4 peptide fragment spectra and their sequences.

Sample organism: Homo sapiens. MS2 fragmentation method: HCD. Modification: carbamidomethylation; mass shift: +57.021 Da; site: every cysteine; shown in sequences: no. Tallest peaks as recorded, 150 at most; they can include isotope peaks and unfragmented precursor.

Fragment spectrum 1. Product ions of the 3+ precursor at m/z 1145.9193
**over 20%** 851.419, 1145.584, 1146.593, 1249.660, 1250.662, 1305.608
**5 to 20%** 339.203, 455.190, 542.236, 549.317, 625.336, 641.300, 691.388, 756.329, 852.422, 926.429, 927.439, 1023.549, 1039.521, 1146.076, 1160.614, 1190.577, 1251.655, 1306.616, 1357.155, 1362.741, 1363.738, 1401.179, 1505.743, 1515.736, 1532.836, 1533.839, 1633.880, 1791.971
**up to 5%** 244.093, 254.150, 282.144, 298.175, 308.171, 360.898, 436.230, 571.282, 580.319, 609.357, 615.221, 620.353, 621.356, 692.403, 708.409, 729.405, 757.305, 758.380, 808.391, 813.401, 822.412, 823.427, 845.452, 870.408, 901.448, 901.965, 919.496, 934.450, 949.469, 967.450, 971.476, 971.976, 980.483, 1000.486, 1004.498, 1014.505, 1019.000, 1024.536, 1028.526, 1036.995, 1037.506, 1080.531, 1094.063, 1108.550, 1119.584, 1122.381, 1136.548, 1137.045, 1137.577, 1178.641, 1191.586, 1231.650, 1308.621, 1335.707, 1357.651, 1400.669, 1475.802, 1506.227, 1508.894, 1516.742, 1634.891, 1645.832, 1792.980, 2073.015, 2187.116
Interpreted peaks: y4 (542.236) | y5 +V (641.300) | y6 +D (756.329) | y8 +GI (926.429) | y9 +L (1039.521) | y11 +PL (1249.660) | y11(2+) (625.336) | y12 +I (1362.741) | y13 +L (1475.802) | y14 +G (1532.836) | y15 +T (1633.880) | y17 +GT (1791.971) | b3 +GHL (308.171) | b4 +Q (436.230) | b5 +I (549.317) | b6 +A (620.353) | b7 +A (691.388) | b8 +C (851.419) | b11 +PNQ (1190.577) | b12 +D (1305.608) | b14 +PL (1515.736) | b14(2+) (758.380) | b15(2+) +Q (822.412) | b17(2+) +GT (901.448) | b19(2+) +TG (980.483) | b20 +L (2073.015) | b20(2+) (1036.995) | y11-H2O (1231.650) | y13-H2O(2+) (729.405) | b15-H2O(2+) (813.401) | b19-H2O(2+) (971.476) | a8 (823.427) | precursor(3+) (1145.584) | internal QD (244.093) | internal PLQ (339.203) | internal PNQD (455.190) | internal PLLGID (609.357) | b6 13C (621.356) | b8 13C (852.422) | y8 13C (927.439) | b19-H2O(2+) 13C (971.976) | b20(2+) 13C (1037.506) | b11 13C (1191.586) | y11 13C (1250.662) | y11 13C2 (1251.655) | b12 13C (1306.616) | y12 13C (1363.738) | b14 13C (1516.742) | y14 13C (1533.839) | y15 13C (1634.891) | y17 13C (1792.980)
Interpretation: GHLQIAACPNQDPLQGTTGLIPLLGIDVWEHA at M+1 [probable]
PTMs: only the fixed ones
Formula: C153H240N42O46S
Matched intensity: 73%
Neutral mass: 3434.736 Da (M+1 peak)

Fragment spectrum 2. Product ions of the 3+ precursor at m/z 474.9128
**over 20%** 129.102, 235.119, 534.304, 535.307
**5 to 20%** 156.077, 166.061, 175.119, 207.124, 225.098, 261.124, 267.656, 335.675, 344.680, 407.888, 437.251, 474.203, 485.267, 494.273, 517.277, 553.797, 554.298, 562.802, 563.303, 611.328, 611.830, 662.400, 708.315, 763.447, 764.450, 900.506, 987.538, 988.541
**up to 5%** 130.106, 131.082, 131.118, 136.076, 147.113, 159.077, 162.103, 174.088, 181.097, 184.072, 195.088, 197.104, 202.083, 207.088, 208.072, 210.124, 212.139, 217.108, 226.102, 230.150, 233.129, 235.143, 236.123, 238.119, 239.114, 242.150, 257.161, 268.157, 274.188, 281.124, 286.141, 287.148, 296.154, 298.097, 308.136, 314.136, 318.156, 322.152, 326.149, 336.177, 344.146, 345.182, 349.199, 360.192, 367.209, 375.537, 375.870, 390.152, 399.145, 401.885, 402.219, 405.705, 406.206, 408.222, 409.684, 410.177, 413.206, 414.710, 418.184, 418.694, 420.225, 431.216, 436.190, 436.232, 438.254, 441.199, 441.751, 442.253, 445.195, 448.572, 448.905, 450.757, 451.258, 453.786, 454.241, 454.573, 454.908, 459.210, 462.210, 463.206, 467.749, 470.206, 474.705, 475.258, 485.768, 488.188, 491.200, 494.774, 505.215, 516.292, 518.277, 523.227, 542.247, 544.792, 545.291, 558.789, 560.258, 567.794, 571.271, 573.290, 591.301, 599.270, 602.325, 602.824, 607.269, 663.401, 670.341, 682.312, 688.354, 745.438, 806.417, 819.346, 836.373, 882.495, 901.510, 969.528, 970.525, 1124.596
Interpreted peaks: y1 +R (175.119) | y2 +V (274.188) | y3 +Y (437.251) | y4 +P (534.304) | y4(2+) (267.656) | y5 +K (662.400) | y6 +T (763.447) | y7 +H (900.506) | y7(2+) (450.757) | y8 +S (987.538) | y8(2+) (494.273) | y9 +H (1124.596) | y9(2+) (562.802) | y9(3+) (375.537) | y10(2+) +P (611.328) | y10(3+) (407.888) | b2 +[+43.0058]-GT (202.083) | b4 +PH (436.190) | b5 +S (523.227) | y2-NH3 (257.161) | y3-NH3 (420.225) | y4-H2O (516.292) | y4-NH3 (517.277) | y6-H2O (745.438) | y7-H2O (882.495) | y7-H2O(2+) (441.751) | y8-H2O (969.528) | y8-H2O(2+) (485.267) | y9-H2O(2+) (553.797) | y10-H2O(2+) (602.325) | b2-H2O (184.072) | b3-H2O (281.124) | b4-H2O (418.184) | b5-H2O (505.215) | a2 (174.088) | internal HS-CO (197.104) | internal HS-H2O (207.088) | internal PH-CO (207.124) | internal TK-H2O (212.139) | internal HS (225.098) | internal TK (230.150) | internal PY-CO (233.129) | internal PH (235.119) | internal HT (239.114) | internal PY (261.124) | internal SHT-H2O (308.136) | internal PHS (322.152) | internal SHT (326.149) | internal HTK-H2O (349.199) | internal PYV (360.192) | internal HTK (367.209) | internal SHTK (454.241) | internal PHSH (459.210) | internal HSHT (463.206) | internal PHSHT (560.258) | internal PHSHTK (688.354) | imm Y (136.076) | internal HS 13C (226.102) | internal PH 13C (236.123) | y4(2+) 13C (268.157) | y9(3+) 13C (375.870) | y10(3+) 13C (408.222) | y3 13C (438.254) | y7-H2O(2+) 13C (442.253) | y7(2+) 13C (451.258) | y8-H2O(2+) 13C (485.768) | y8(2+) 13C (494.774) | y4-NH3 13C (518.277) | y4 13C (535.307) | y9-H2O(2+) 13C (554.298) | y9(2+) 13C (563.303) | y10-H2O(2+) 13C (602.824) | y10(2+) 13C (611.830) | y5 13C (663.401) | y6 13C (764.450) | y7 13C (901.510) | y8-H2O 13C (970.525) | y8 13C (988.541)
Interpretation: [+43.0058]-GTPHSHTKPYVR [secure]
PTMs: carbamylation on the N-terminus
Formula: C62H95N21O18
Matched intensity: 72%
Neutral mass: 1421.717 Da

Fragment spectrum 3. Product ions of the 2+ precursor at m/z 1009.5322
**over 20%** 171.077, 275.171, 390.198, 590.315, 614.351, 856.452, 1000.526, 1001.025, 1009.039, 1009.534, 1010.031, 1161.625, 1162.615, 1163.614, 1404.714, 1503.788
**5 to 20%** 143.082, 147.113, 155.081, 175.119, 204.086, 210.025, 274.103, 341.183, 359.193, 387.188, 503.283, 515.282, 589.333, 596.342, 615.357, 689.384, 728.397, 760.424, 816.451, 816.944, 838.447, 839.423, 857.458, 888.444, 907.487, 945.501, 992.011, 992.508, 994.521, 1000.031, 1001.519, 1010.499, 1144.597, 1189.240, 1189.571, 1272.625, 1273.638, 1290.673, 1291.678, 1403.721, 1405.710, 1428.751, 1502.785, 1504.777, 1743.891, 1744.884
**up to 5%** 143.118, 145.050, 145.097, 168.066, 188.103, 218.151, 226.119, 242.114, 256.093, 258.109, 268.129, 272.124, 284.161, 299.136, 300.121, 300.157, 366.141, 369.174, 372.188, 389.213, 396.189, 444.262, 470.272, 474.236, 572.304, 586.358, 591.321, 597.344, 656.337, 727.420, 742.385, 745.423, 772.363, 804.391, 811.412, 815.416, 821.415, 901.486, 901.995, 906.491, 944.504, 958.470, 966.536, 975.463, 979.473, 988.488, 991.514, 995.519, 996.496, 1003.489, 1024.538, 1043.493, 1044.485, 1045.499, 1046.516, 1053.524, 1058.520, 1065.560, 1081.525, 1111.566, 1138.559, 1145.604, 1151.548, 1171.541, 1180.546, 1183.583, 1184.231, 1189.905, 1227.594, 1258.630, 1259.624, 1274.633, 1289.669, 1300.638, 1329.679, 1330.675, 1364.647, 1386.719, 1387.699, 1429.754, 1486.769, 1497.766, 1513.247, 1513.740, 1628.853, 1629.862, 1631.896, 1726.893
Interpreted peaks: y1 +K (147.113) | y2 +A (218.151) | y3 +G (275.171) | y4 +N[+0.9840] (390.198) | y5 +L (503.283) | y6 +S (590.315) | y7 +V (689.384) | y8 +A (760.424) | y9 +F (907.487) | y10 +S (994.521) | y11 +A (1065.560) | y12 +P (1162.615) | y13 +Q (1290.673) | y14 +N (1404.714) | y15 +V (1503.788) | y16(2+) +K (816.451) | y18(2+) +GL (901.486) | b3 +ESG (274.103) | b4 +L (387.188) | b5 +K (515.282) | b6 +V (614.351) | b7 +N (728.397) | b8 +Q (856.452) | b10 +PA (1024.538) | b11 +S (1111.566) | b12 +F (1258.630) | b13 +A (1329.679) | b14 +V (1428.751) | b16 +SL (1628.853) | b17 +N[+0.9840] (1743.891) | y4-H2O (372.188) | y6-H2O (572.304) | y12-H2O (1144.597) | y13-NH3 (1273.638) | y14-NH3 (1387.699) | y15-NH3 (1486.769) | b3-H2O (256.093) | b4-H2O (369.174) | b6-H2O (596.342) | b8-H2O (838.447) | b8-NH3 (839.423) | b13-H2O(2+) (656.337) | b15-H2O (1497.766) | a4 (359.193) | a6 (586.358) | precursor-H2O(2+) (1000.526) | precursor(2+) (1009.534) | internal QP (226.119) | internal KVNQ (470.272) | internal PASFA (474.236) | y6 13C (591.321) | b6-H2O 13C (597.344) | b6 13C (615.357) | b8 13C (857.458) | y18(2+) 13C (901.995) | y10 13C (995.519) | precursor-H2O(2+) 13C (1001.025) | precursor-H2O(2+) 13C2 (1001.519) | precursor(2+) 13C (1010.031) | y12-H2O 13C (1145.604) | y12 13C (1163.614) | b12 13C (1259.624) | y13-NH3 13C (1274.633) | y13 13C (1291.678) | b13 13C (1330.675) | y14 13C (1405.710) | b14 13C (1429.754) | b16 13C (1629.862) | b17 13C (1744.884)
Interpretation: ESGLKVNQPASFAVSLN[+0.9840]GAK [secure]
PTMs: deamidation on N17
Formula: C88H144N24O30
Matched intensity: 65%
Neutral mass: 2017.050 Da

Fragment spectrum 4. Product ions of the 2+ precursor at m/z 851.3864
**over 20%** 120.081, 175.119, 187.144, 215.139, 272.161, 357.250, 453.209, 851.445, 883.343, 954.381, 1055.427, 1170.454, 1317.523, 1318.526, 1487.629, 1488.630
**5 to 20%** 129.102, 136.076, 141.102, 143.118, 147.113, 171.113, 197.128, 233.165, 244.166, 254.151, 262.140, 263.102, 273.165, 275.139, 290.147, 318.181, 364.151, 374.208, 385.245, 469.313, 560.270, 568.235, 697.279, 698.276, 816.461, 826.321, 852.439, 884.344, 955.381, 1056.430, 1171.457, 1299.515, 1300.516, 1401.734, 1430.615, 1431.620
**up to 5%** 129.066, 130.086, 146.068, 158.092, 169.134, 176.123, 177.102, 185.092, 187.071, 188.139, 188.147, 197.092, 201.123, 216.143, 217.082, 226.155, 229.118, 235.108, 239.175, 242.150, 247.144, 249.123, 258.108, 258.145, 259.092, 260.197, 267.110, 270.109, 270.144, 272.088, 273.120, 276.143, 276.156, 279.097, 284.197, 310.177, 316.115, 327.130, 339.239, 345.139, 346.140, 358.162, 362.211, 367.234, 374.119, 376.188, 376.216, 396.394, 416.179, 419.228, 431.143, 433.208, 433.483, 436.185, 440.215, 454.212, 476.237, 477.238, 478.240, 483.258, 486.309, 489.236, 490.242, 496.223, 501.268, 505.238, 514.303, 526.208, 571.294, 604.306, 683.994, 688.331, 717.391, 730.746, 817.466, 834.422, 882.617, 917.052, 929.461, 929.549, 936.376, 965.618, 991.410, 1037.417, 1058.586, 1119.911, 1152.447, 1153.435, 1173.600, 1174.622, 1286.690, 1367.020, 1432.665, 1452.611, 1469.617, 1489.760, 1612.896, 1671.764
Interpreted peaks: y1 +R (175.119) | y2 +D (290.147) | y3 +Y (453.209) | y4 +D (568.235) | y5 +E (697.279) | y6 +Q[+0.9840] (826.321) | y7 +G (883.343) | y8 +A (954.381) | y9 +T (1055.427) | y10 +D (1170.454) | y11 +F (1317.523) | y12 +L (1430.615) | y13 +G (1487.629) | b2 +TL (215.139) | b3 +G (272.161) | b4 +L (385.245) | y1-NH3 (158.092) | y2-NH3 (273.120) | y3-NH3 (436.185) | y8-H2O (936.376) | y9-H2O (1037.417) | y10-H2O (1152.447) | y10-NH3 (1153.435) | y11-H2O (1299.515) | y13-H2O (1469.617) | b2-H2O (197.128) | b3-H2O (254.151) | b4-H2O (367.234) | b5-H2O (514.303) | a2 (187.144) | a3 (244.166) | a4 (357.250) | internal AG (129.066) | internal LG-CO (143.118) | internal LG (171.113) | internal GQ[+0.9840] (187.071) | internal DT (217.082) | internal FD-CO (235.108) | internal AGQ[+0.9840] (258.108) | internal Q[+0.9840]E (259.092) | internal FD (263.102) | internal DY (279.097) | internal LGL (284.197) | internal GQ[+0.9840]E (316.115) | internal GLF (318.181) | internal DTAG (345.139) | internal FDT-H2O (346.140) | internal FDT (364.151) | internal Q[+0.9840]ED (374.119) | internal LFD (376.188) | internal GQ[+0.9840]ED (431.143) | internal GLFD (433.208) | internal LFDT (477.238) | imm F (120.081) | imm Y (136.076) | y1 13C (176.123) | a2 13C (188.147) | b2 13C (216.143) | b3 13C (273.165) | y3 13C (454.212) | y5 13C (698.276) | y7 13C (884.344) | y8 13C (955.381) | y9 13C (1056.430) | y10 13C (1171.457) | y11-H2O 13C (1300.516) | y11 13C (1318.526) | y12 13C (1431.620) | y13 13C (1488.630)
Interpretation: TLGLFDTAGQ[+0.9840]EDYDR [secure]
PTMs: deamidation on Q10
Formula: C73H108N18O29
Matched intensity: 75%
Neutral mass: 1700.758 Da